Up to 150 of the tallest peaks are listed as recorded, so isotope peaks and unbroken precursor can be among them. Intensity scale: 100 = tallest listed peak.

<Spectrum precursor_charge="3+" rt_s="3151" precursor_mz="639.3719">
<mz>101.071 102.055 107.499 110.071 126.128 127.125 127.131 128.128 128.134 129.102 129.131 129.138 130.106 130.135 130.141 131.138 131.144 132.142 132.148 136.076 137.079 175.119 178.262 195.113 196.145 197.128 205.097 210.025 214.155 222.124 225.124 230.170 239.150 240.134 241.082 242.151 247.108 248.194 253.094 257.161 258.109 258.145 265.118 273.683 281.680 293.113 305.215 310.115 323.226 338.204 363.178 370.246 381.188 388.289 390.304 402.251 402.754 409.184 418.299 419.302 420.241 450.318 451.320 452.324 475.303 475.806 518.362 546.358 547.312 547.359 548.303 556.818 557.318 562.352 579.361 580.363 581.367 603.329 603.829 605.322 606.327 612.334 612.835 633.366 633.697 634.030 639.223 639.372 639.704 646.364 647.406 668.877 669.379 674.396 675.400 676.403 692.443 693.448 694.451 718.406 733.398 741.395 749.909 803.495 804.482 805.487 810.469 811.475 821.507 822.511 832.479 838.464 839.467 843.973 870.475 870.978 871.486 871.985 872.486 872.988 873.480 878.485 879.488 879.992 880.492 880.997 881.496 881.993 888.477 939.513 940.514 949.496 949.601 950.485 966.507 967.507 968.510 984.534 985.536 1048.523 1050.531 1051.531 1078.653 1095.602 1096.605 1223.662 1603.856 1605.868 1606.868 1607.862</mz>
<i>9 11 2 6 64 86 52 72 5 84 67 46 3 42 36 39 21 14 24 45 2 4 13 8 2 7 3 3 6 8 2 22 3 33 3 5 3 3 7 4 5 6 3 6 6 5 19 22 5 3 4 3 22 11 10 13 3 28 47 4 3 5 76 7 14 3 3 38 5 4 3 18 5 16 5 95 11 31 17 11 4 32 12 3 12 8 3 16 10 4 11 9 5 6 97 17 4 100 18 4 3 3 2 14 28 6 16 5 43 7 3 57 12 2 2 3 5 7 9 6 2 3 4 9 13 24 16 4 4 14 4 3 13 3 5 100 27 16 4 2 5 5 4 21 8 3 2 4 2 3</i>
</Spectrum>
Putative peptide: IQEYEK(+304.21)QLEK(+304.21)
Reliability: almost certain
PTMs: a TMTpro tag on K6 and a TMTpro tag on K10; Mass error: +1.4 ppm; Bonds covered: 5 of 9; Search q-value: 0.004; Organism: Mus musculus; Neutral mass: 1915.094 Da
Peak identities: imm. Q 101.07; imm. E 102.06; reporter 126.13; reporter 127.13; reporter 127.13; reporter 128.13; reporter 128.13; reporter 129.13; reporter 129.14; reporter 130.14; reporter 130.14; reporter 131.14; reporter 131.14; reporter 132.14; reporter 132.15; imm. Y 136.08; imm. Y iso1 137.08; a2 214.16; b2-NH3 225.12; b2 242.15; y2-H2O^2+ 281.68; tag ion 305.22; y4-H2O^2+ 402.25; y4-H2O^2+ iso1 402.75; y1 451.32; y1 iso1 452.32; b6^2+ 548.30; y2-H2O 562.35; y2 580.36; y2 iso1 581.37; b7-H2O^2+ 603.33; b7-H2O^2+ iso1 603.83; b7^2+ 612.33; b7^2+ iso1 612.84; parent-H2O^3+ 633.37; parent-NH3^3+ 633.70; parent-NH3^3+ iso1 634.03; parent^3+ 639.37; parent^3+ iso1 639.70; b8^2+ 668.88; b8^2+ iso1 669.38; y3 693.45; y3 iso1 694.45; b9^2+ 733.40; y4-H2O 803.50; y4-NH3 804.48; y4-NH3 iso1 805.49; y4 821.51; y4 iso1 822.51; b6 1095.60; b6 iso1 1096.61; b7 1223.66

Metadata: The biological material was derived from Mus musculus. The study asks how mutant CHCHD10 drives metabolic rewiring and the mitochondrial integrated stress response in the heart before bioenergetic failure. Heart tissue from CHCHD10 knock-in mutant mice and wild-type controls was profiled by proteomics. Experimental condition: material: heart. For digestion, trypsin was used. MS/MS on Orbitrap Fusion Lumos, fragmentation by HCD.